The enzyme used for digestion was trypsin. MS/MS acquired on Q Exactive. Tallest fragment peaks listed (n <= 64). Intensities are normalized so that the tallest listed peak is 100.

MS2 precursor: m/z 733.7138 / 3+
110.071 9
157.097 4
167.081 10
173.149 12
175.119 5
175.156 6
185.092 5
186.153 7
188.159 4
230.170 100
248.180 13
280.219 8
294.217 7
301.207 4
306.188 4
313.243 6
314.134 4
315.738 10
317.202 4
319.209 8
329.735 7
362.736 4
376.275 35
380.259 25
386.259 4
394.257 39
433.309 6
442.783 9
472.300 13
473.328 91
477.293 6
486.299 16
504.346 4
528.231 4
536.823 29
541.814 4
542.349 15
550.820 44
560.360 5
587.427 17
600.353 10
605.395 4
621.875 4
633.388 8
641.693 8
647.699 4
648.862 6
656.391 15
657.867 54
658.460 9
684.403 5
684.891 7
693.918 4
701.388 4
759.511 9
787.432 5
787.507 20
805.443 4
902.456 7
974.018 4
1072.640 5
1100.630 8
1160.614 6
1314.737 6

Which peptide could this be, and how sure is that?
[+229.1629]-K[+229.1629]AEPSEVDMNS[+79.9663]PK[+229.1629]
Confidence: 99%

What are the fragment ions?
157.097: int PS-CO, 167.081: int PS-H2O, 185.092: int PS, 230.170: tag ion, 294.217: b1++, 314.134: int EPS, 329.735: b2++, 376.275: y1, 394.257: b3++, 442.783: b4++, 473.328: y2, 477.293: b5-H2O++, 486.299: b5++, 528.231: int PSEVD, 541.814: b6-H2O++, 542.349: y3-H3PO4, 550.820: b6++, 587.427: b1, 600.353: b7++, 648.862: b8-H2O++, 656.391: y4-H3PO4, 657.867: b8++, 658.460: b2, 759.511: a3, 787.432: y5-H3PO4, 787.507: b3, 902.456: y6-H3PO4, 1072.640: a6, 1100.630: b6, 1314.737: b8